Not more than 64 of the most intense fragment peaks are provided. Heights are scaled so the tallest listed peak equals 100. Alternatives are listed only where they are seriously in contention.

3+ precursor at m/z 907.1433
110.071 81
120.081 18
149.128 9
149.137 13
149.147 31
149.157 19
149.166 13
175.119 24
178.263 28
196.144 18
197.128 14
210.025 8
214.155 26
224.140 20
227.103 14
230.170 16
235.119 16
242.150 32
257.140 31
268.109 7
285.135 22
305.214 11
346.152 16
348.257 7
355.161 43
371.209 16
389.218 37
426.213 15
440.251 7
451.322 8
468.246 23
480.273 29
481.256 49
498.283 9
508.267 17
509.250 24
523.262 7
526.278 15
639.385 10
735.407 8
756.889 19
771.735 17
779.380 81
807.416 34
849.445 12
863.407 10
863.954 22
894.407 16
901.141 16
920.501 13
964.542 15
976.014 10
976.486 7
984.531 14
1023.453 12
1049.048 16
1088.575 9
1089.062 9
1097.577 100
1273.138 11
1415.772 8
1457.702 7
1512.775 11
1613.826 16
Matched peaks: 175.12 is y(1)+ | 523.26 is y(4)+ | 779.38 is y(7)+ | 894.41 is y(8)+ | 1023.45 is y(9)+ | 1512.78 is y(11)+ | 756.89 is y(11)++ | 1613.83 is y(12)+ | 807.42 is y(12)++ | 863.95 is y(13)++ | 920.50 is y(14)++ | 984.53 is y(15)++ | 1049.05 is y(16)++ | 1097.58 is y(17)++ | 242.15 is b(2)+ | 389.22 is b(3)+ | 526.28 is b(4)+ | 976.01 is y(15)-NH3++ | 1089.06 is y(17)-NH3++ | 224.14 is b(2)-H2O+ | 371.21 is b(3)-H2O+ | 508.27 is b(4)-H2O+ | 509.25 is b(4)-NH3+ | 863.41 is b(7)-NH3+ | 976.49 is b(8)-NH3+ | 214.16 is a(2)+ | 498.28 is a(4)+ | 901.14 is p-H2O+++ | 227.10 is int PE | 235.12 is int HP | 257.14 is int FH-CO | 285.14 is int FH | 355.16 is int PEQ | 468.25 is int PEQL | 110.07 is H immonium | 120.08 is F immonium | 305.21 is tag ion
Leading candidate: QLFHPEQLITGK(tmtpro)EDAANNYAR (secure)
Modified residues: a TMTpro tag on K12; Theoretical neutral mass: 2718.4050 Da; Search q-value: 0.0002; Neutral mass: 2718.408 Da

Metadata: Species: Mus musculus. The sample: material: heart. Proteolytic enzyme: trypsin. MS instrument: Orbitrap Fusion Lumos | fragmentation: HCD.